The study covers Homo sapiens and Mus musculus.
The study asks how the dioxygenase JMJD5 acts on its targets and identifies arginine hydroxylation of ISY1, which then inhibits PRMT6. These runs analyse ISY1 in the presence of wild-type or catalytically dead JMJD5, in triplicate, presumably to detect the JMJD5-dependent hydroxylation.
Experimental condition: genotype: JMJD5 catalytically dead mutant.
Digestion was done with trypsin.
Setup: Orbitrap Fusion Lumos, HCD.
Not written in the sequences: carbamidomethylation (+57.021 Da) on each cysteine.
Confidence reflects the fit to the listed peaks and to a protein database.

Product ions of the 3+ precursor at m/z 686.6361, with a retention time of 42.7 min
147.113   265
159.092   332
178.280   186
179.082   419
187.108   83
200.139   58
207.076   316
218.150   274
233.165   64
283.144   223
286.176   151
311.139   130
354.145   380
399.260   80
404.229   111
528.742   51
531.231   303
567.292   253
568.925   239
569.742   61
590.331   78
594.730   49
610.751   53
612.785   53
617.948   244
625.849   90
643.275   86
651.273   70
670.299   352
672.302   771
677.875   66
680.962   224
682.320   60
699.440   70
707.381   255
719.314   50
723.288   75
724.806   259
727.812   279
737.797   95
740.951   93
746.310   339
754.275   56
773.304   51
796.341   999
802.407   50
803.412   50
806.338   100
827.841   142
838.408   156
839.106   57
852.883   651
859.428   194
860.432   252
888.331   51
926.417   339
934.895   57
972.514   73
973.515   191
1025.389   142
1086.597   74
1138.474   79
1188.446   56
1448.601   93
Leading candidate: (+43.01)-YFLHDDRDDGVDYWAK
Estimated confidence: fairly confident, 85%
Lower-ranked matches: nothing close
Modifications: carbamylation on the N-terminus | Mass error: -2.5 ppm | Share of listed intensity explained: 60% | Bonds covered: 12 of 15 | Measured neutral mass: 2056.886 Da | Order taken from the database: R7-D9, G10-V11
Peak assignments: 147.113 (y1), 159.092 (immonium W), 179.082 (a1), 200.139 (y2-H2O), 207.076 (b1), 218.150 (y2), 354.145 (b2), 404.229 (y3), 531.231 (y13(3+)), 567.292 (y4), 568.925 (y14(3+)), 610.751 (b9(2+)), 612.785 (y10(2+)), 617.948 (y15(3+)), 670.299 (y11(2+)), 680.962 (precursor-NH3(3+)), 682.320 (y5), 719.314 (b5), 727.812 (y12(2+)), 737.797 (b12-NH3(2+)), 746.310 (b12(2+)), 796.341 (y13(2+)), 827.841 (b13(2+)), 838.408 (y7), 852.883 (y14(2+)), 926.417 (y15(2+))